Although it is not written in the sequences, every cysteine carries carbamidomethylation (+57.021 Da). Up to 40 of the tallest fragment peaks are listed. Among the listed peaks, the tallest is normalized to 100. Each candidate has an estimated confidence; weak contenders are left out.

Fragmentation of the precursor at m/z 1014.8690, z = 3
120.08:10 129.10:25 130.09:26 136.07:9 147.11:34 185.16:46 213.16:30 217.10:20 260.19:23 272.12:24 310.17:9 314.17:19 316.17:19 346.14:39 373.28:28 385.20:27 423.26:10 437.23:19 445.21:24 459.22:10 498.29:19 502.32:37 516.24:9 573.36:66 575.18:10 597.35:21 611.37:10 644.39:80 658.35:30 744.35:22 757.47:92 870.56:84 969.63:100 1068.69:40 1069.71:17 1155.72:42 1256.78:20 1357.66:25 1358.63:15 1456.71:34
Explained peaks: {"147.11": "y1 +K", "260.19": "y2 +L", "373.28": "y3 +L", "502.32": "y4 +E", "573.36": "y5 +A", "644.39": "y6 +A", "757.47": "y7 +I", "870.56": "y8 +I", "969.63": "y9 +V", "1068.69": "y10 +V", "1155.72": "y11 +S", "1256.78": "y12 +T", "129.10": "y1-H2O", "130.09": "y1-NH3", "185.16": "internal VI-CO", "213.16": "internal VI", "272.12": "internal VGD", "314.17": "internal ELA", "385.20": "internal IAAE"}
Candidate: (ac)-LCELADLQDKEVGDGTTSVVIIAAELLK (0.50); or LCELADLQDK(ac)EVGDGTTSVVIIAAELLK (0.40)
The peaks do not settle the modification site.

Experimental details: The sample derives from Homo sapiens. Peptides were fragmented with HCD.